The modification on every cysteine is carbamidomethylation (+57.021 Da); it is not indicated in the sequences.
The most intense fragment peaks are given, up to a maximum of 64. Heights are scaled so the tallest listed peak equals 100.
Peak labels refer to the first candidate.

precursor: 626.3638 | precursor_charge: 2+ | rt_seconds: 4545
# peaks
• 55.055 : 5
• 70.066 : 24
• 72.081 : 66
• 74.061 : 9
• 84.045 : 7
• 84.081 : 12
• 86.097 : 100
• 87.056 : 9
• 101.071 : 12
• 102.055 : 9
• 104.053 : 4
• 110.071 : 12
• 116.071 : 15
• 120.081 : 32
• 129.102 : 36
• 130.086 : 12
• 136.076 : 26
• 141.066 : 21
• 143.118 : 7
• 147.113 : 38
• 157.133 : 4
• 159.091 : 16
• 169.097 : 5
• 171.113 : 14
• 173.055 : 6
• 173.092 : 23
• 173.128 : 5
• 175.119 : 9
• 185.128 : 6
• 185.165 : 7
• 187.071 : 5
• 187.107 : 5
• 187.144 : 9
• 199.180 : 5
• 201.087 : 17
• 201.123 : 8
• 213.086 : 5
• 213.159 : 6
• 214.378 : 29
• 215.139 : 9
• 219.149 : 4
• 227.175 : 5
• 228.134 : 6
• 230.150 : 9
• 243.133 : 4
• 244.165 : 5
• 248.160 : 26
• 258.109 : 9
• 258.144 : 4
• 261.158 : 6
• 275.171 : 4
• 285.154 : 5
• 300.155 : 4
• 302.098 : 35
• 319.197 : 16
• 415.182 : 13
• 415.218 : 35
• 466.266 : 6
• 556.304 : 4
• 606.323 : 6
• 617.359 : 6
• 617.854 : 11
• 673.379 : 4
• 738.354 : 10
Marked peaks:
y1: 147.113
y2: 248.160
y3: 319.197
y4: 466.266
b5: 673.379
y1-H2O: 129.102
y1-NH3: 130.086
y2-H2O: 230.150
precursor-H2O²⁺: 617.359
precursor-NH3²⁺: 617.854
imm. T: 74.061
imm. Q-NH3: 84.045
imm. K-NH3: 84.081
imm. L/I: 86.097
imm. Q: 101.071
imm. F: 120.081
Peptide: RLFQQLFATK [confident]
PTMs: none | Calculated mass: 1250.7135 Da | Bonds covered: 5 of 9 | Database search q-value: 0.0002 | From protein: Probable enoyl-CoA hydratase, mitochondrial (CNAG_04531, J9VZQ9) | Organism: Cryptococcus neoformans | Order taken from the database: R1-Q5

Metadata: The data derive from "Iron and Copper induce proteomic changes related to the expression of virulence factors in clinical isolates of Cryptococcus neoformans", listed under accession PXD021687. Sample: Cryptococcus neoformans VNI. Cleavage enzyme: trypsin. The data come from Q Exactive HF.